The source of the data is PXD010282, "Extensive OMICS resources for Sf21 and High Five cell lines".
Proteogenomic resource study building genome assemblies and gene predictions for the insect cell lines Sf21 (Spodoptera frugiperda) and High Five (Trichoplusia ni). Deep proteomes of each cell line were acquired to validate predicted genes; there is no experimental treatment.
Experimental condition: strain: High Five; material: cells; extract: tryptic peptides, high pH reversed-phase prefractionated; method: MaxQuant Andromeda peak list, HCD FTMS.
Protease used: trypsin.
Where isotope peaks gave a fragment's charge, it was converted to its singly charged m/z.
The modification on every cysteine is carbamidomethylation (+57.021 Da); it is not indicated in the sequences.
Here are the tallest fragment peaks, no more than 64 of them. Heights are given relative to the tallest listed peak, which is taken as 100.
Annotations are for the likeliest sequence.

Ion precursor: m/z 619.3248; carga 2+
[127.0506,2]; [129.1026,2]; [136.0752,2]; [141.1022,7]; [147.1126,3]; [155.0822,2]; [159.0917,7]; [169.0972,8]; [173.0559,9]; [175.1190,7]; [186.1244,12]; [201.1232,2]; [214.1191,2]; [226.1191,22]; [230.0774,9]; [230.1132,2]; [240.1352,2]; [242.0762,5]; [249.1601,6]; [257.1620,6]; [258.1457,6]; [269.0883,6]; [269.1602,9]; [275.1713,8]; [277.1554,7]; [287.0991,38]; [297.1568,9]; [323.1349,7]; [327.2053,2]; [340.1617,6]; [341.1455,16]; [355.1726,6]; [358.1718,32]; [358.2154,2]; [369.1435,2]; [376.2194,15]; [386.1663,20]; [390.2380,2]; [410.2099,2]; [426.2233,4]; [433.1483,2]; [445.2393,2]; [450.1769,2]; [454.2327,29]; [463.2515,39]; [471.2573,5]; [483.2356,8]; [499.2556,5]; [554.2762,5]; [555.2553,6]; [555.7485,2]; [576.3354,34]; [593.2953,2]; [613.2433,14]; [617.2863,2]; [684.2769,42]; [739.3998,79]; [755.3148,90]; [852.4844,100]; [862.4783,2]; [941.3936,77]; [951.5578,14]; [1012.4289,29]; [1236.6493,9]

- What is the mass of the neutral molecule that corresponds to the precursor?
  Take the m/z, subtract 1.00728, multiply what remains by 2, and you get 1236.635 Da.

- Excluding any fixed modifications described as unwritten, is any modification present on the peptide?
  Yes, it is modified: deamidation on N2.

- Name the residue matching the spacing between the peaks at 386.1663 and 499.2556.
  gap=113.0893; residue=leucine or isoleucine (L/I); residue mass=113.0841

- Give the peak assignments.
  y1 +K = 147.1126, y2 +Q = 275.1713, y3 +T = 376.2194, y4 +S = 463.2515, y5 +I = 576.3354, y6 +Y = 739.3998, y7 +L = 852.4844, y8 +V = 951.5578, b2 +GN[Deamidated] = 173.0559, b3 +N = 287.0991, b4 +V = 386.1663, b5 +L = 499.2556, y1-H2O = 129.1026, y2-H2O = 257.1620, y2-NH3 = 258.1457, y4-H2O = 445.2393, b3-H2O = 269.0883, b4-NH3 = 369.1435, a4 = 358.1718, a5 = 471.2573, internal-NV-CO = 186.1244, internal-IS = 201.1232, internal-NV = 214.1191, internal-N[Deamidated]N = 230.0774, internal-TQ = 230.1132, internal-LY-CO = 249.1601, internal-LY = 277.1554, internal-NVL = 327.2053, internal-LYI = 390.2380, imm Y = 136.0752

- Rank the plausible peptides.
  GN[Deamidated]NVLYISTQK
Confidence: near certain

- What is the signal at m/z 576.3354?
  mz=576.3354; ion=y5; description=the last 5 residues (ISTQK), charge 1+

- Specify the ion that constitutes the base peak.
  m/z 852.4844 represents y7, namely the last 7 residues (LYISTQK), charge 1+.

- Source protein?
  U6 snRNA-associated Sm-like protein LSm6 (LOC126911374, A0A2H1V4J3, Spodoptera frugiperda), residues 66 to 76; it is shared, with other genes numbering 1.

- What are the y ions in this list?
  y1, y2, y3, y4, y5, y6, y7 and y8.